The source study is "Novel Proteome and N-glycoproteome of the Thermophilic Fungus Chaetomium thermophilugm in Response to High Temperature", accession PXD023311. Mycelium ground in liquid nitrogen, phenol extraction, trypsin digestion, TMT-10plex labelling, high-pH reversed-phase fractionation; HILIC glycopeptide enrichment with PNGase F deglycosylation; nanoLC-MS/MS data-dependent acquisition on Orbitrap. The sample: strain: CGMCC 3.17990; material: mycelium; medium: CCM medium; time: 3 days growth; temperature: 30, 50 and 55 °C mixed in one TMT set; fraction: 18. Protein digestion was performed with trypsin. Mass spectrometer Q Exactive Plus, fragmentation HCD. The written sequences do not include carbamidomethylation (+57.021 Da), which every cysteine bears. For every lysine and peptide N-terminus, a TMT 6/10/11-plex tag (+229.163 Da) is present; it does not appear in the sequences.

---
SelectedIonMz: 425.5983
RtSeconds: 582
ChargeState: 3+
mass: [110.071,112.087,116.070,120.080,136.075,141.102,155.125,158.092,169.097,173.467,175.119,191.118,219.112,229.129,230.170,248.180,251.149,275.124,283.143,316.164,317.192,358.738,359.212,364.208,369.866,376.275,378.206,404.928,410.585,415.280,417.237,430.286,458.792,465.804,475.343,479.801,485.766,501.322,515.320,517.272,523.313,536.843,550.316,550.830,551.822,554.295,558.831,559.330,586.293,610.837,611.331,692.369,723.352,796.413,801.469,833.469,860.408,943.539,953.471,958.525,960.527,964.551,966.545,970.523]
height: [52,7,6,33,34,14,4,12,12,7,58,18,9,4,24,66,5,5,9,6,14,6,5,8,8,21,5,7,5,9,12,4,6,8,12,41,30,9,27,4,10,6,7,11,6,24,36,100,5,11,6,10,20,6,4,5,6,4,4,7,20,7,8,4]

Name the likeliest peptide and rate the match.
EKLEAAR
Match confidence: firm, 98%

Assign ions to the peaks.
175.119  y1
317.192  y3
458.792  y6^2
359.212  b1
358.738  b2^2
415.280  b3^2
479.801  b4^2
515.320  b5^2
158.092  y1-17
229.129  y2-17
112.087  R-17 immonium
230.170  cleaved tag

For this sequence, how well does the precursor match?
Calculated m/z: 425.5993; error: -2.3 ppm.

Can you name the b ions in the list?
b1, b2, b3, b4 and b5.

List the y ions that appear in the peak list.
y1, y3 and y6.